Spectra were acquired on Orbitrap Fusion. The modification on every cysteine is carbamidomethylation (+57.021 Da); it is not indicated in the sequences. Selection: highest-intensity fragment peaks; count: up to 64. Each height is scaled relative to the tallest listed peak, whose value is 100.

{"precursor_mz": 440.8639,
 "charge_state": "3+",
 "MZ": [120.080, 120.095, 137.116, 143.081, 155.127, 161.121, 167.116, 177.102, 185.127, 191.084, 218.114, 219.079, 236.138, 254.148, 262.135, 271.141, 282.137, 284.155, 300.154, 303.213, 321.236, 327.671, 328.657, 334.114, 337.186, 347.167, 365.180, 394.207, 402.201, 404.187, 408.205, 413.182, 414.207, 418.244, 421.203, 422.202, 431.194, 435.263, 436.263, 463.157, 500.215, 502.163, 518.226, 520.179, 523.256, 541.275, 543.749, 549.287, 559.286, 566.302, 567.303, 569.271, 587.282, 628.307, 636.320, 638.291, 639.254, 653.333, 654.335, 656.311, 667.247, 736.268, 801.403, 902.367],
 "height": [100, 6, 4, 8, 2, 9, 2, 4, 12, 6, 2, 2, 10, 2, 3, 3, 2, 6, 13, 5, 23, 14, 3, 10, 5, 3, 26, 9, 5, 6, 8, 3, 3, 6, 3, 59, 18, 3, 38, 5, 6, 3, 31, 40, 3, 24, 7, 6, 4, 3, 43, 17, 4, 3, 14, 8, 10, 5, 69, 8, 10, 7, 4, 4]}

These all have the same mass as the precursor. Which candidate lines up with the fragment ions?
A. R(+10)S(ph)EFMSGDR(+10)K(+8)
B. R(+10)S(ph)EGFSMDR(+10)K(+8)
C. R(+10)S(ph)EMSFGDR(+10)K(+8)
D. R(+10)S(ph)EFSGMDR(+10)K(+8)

Answer B: R(+10)S(ph)EGFSMDR(+10)K(+8). Ion types: b and y; matched: 6 for A, 13 for B, 6 for C and 8 for D.

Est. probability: 0.99
Fragment ions:
mz,ion
155.127,y(1)
321.236,y(2)
161.121,y(2)(2+)
436.263,y(3)
567.303,y(4)
284.155,y(4)(2+)
654.335,y(5)
327.671,y(5)(2+)
801.403,y(6)
334.114,b(2)
463.157,b(3)
520.179,b(4)
667.247,b(5)
137.116,y(1)-18
549.287,y(4)-18
636.320,y(5)-18
421.203,y(7)-17(2+)
236.138,b(2)-98
365.180,b(3)-98
422.202,b(4)-98
502.163,b(4)-18
569.271,b(5)-98
736.268,b(6)-18
328.657,b(6)-98(2+)
902.367,b(8)-98
639.254,a(5)
408.205,p-98(3+)
191.084,SM-28 internal
219.079,SM internal
413.182,MDR(+10) internal
500.215,SMDR(+10) internal
120.080,imm(F)